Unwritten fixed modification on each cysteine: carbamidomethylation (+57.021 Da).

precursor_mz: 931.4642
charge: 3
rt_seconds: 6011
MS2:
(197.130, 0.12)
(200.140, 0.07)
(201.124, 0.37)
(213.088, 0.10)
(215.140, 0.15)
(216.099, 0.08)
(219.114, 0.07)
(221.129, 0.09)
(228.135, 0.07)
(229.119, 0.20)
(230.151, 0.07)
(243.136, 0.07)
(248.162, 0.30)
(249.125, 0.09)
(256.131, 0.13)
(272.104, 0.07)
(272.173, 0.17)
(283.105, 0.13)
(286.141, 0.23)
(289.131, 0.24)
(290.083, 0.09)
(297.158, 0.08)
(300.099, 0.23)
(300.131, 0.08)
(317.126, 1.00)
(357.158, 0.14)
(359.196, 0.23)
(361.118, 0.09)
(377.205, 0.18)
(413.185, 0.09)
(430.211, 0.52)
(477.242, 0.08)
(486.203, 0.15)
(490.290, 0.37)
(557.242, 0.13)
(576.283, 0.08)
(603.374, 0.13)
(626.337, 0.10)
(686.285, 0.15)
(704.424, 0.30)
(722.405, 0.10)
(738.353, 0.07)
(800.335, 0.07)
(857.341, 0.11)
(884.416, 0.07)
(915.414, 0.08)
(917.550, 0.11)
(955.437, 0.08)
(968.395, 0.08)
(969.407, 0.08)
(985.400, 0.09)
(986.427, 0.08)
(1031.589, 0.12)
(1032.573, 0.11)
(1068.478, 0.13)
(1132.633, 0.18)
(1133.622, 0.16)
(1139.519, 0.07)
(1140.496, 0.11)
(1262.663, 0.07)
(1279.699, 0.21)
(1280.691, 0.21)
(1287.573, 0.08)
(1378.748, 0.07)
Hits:
#1 NW(ox)LPVCEAENGQVFTNNVTIIETK (confidence 0.75)
Neutral mass: 2791.371 Da
Fragment annotation:
| m/z | ion |
|---|---|
| 248.162 | y2 |
| 377.205 | y3 |
| 490.290 | y4 |
| 603.374 | y5 |
| 704.424 | y6 |
| 1031.589 | y9 |
| 1132.633 | y10 |
| 1279.699 | y11 |
| 317.126 | b2 |
| 430.211 | b3 |
| 626.337 | b5 |
| 915.414 | b7 |
| 230.151 | y2-H2O |
| 359.196 | y3-H2O |
| 1262.663 | y11-NH3 |
| 300.099 | b2-NH3 |
| 413.185 | b3-NH3 |
| 289.131 | a2 |
| 197.130 | int(PV) |
| 200.140 | int(QV-CO) |
| 201.124 | int(VT) |
| 215.140 | int(TI) |
| 216.099 | int(TN) |
| 221.129 | int(FT-CO) |
| 228.135 | int(QV) |
| 243.136 | int(IE) |
| 249.125 | int(FT) |
| 290.083 | int(CE) |
| 300.131 | int(NGQ) |
| 361.118 | int(CEA) |
| 486.203 | int(PVCE) |
| 557.242 | int(PVCEA) |
| 686.285 | int(PVCEAE) |

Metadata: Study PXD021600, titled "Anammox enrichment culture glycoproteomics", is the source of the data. Species listed for the study: Candidatus Kuenenia stuttgartensis and Candidatus Brocadia sapporoensis. The sample: material: enrichment culture biomass. Digest: trypsin. For these measurements the instrument was Q Exactive and fragmentation was done by HCD.